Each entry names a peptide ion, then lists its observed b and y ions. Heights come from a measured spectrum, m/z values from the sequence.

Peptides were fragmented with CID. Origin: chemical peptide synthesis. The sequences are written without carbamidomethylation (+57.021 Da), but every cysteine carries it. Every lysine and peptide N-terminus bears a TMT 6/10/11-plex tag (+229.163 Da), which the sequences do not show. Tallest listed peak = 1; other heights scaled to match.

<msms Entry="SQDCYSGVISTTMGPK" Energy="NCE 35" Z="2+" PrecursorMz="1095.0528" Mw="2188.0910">
<peak_list>
<Peak mass="317.202" int="0.02" ann="b1"/>
<Peak mass="376.276" int="0.09" ann="y1"/>
<Peak mass="445.261" int="0.10" ann="b2"/>
<Peak mass="473.328" int="0.40" ann="y2"/>
<Peak mass="530.350" int="0.53" ann="y3"/>
<Peak mass="560.288" int="1.00" ann="b3"/>
<Peak mass="661.390" int="0.29" ann="y4"/>
<Peak mass="720.318" int="0.20" ann="b4"/>
<Peak mass="735.397" int="0.02" ann="y12(2+)"/>
<Peak mass="762.438" int="0.43" ann="y5"/>
<Peak mass="863.486" int="0.28" ann="y6"/>
<Peak mass="883.382" int="0.24" ann="b5"/>
<Peak mass="950.518" int="0.88" ann="y7"/>
<Peak mass="970.414" int="0.24" ann="b6"/>
<Peak mass="1027.435" int="0.46" ann="b7"/>
<Peak mass="1063.602" int="0.89" ann="y8"/>
<Peak mass="1126.504" int="0.80" ann="b8"/>
<Peak mass="1162.670" int="0.09" ann="y9"/>
<Peak mass="1219.692" int="0.29" ann="y10"/>
<Peak mass="1239.588" int="0.60" ann="b9"/>
<Peak mass="1306.724" int="0.28" ann="y11"/>
<Peak mass="1326.620" int="0.13" ann="b10"/>
<Peak mass="1427.667" int="0.10" ann="b11"/>
<Peak mass="1469.787" int="0.11" ann="y12"/>
<Peak mass="1528.715" int="0.09" ann="b12"/>
<Peak mass="1629.818" int="0.73" ann="y13"/>
<Peak mass="1659.756" int="0.15" ann="b13"/>
<Peak mass="1716.777" int="0.14" ann="b14"/>
<Peak mass="1744.845" int="0.06" ann="y14"/>
<Peak mass="1813.830" int="0.03" ann="b15"/>
<Peak mass="1872.903" int="0.02" ann="y15"/>
</peak_list>
</msms>

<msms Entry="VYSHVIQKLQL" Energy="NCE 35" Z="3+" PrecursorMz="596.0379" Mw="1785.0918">
<peak_list>
<Peak mass="358.700" int="1.00" ann="b4(2+)"/>
<Peak mass="373.245" int="0.04" ann="y3"/>
<Peak mass="408.234" int="0.90" ann="b5(2+)"/>
<Peak mass="429.784" int="0.02" ann="y5(2+)"/>
<Peak mass="464.776" int="0.37" ann="b6(2+)"/>
<Peak mass="486.326" int="0.12" ann="y6(2+)"/>
<Peak mass="492.302" int="0.04" ann="b2"/>
<Peak mass="528.806" int="0.31" ann="b7(2+)"/>
<Peak mass="535.860" int="0.02" ann="y7(2+)"/>
<Peak mass="579.334" int="0.14" ann="b3"/>
<Peak mass="707.435" int="0.39" ann="b8(2+)"/>
<Peak mass="716.393" int="0.37" ann="b4"/>
<Peak mass="729.438" int="0.04" ann="y10(2+)"/>
<Peak mass="730.502" int="0.20" ann="y4"/>
<Peak mass="763.977" int="0.20" ann="b9(2+)"/>
<Peak mass="815.461" int="0.20" ann="b5"/>
<Peak mass="858.561" int="0.39" ann="y5"/>
<Peak mass="928.545" int="0.04" ann="b6"/>
<Peak mass="971.645" int="0.31" ann="y6"/>
<Peak mass="1070.714" int="0.04" ann="y7"/>
</peak_list>
</msms>

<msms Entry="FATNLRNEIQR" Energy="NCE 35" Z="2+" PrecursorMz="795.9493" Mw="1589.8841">
<peak_list>
<Peak mass="303.178" int="0.04" ann="y2"/>
<Peak mass="377.239" int="0.33" ann="b1"/>
<Peak mass="416.262" int="0.74" ann="y3"/>
<Peak mass="448.276" int="0.22" ann="b2"/>
<Peak mass="464.770" int="0.19" ann="y7(2+)"/>
<Peak mass="466.779" int="0.04" ann="b6(2+)"/>
<Peak mass="521.791" int="0.19" ann="y8(2+)"/>
<Peak mass="523.801" int="0.07" ann="b7(2+)"/>
<Peak mass="545.304" int="0.19" ann="y4"/>
<Peak mass="549.323" int="0.11" ann="b3"/>
<Peak mass="588.322" int="0.26" ann="b8(2+)"/>
<Peak mass="607.834" int="0.30" ann="y10(2+)"/>
<Peak mass="644.864" int="0.19" ann="b9(2+)"/>
<Peak mass="659.347" int="0.44" ann="y5"/>
<Peak mass="663.366" int="0.59" ann="b4"/>
<Peak mass="708.893" int="0.85" ann="b10(2+)"/>
<Peak mass="776.450" int="0.15" ann="b5"/>
<Peak mass="928.532" int="0.04" ann="y7"/>
<Peak mass="932.552" int="0.22" ann="b6"/>
<Peak mass="1046.594" int="0.19" ann="b7"/>
<Peak mass="1143.623" int="0.04" ann="y9"/>
<Peak mass="1175.637" int="0.85" ann="b8"/>
<Peak mass="1214.660" int="0.26" ann="y10"/>
<Peak mass="1288.721" int="0.15" ann="b9"/>
<Peak mass="1416.780" int="1.00" ann="b10"/>
</peak_list>
</msms>